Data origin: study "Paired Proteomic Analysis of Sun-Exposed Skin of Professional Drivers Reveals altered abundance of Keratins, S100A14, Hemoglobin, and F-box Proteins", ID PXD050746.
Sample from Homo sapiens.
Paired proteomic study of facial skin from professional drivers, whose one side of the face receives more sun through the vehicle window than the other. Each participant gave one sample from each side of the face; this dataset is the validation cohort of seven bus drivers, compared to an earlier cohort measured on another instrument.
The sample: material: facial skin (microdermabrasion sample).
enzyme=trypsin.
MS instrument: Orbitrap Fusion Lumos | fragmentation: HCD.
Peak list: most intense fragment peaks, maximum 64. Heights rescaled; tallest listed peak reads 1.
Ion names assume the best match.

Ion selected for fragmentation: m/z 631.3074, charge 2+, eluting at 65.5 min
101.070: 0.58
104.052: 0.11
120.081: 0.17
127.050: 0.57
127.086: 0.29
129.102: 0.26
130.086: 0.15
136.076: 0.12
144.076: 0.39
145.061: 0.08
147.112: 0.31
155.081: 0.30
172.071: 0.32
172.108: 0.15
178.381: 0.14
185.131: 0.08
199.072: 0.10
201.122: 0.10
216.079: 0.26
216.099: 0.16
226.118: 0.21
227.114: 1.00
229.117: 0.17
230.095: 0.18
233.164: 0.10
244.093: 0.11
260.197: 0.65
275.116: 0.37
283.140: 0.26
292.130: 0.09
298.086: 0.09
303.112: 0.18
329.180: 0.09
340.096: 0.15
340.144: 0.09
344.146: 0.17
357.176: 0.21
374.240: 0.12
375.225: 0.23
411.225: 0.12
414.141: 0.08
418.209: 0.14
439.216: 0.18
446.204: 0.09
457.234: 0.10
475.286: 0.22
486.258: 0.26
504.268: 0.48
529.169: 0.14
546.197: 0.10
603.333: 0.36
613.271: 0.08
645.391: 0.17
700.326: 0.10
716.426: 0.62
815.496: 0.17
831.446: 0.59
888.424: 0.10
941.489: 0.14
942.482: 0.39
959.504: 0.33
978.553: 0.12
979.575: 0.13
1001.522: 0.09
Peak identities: 147.112: y(1) | 260.197: y(2) | 375.225: y(3) | 504.268: y(4) | 603.333: y(5) | 716.426: y(6) | 831.446: y(7) | 959.504: y(8) | 172.071: b(1) | 303.112: b(2) | 546.197: b(4) | 129.102: y(1)-H2O | 130.086: y(1)-NH3 | 486.258: y(4)-H2O | 941.489: y(8)-H2O | 942.482: y(8)-NH3 | 414.141: b(3)-NH3 | 529.169: b(4)-NH3 | 144.076: a(1) | 275.116: a(2) | 201.122: internal DL-CO | 216.099: internal QD-CO | 229.117: internal DL | 244.093: internal QD | 344.146: internal VED | 357.176: internal QDL | 101.070: immonium Q | 104.052: immonium M
Sequence: [+57.0215]-NMQDLVEDLK - leaning
Measured neutral mass: 1260.600 Da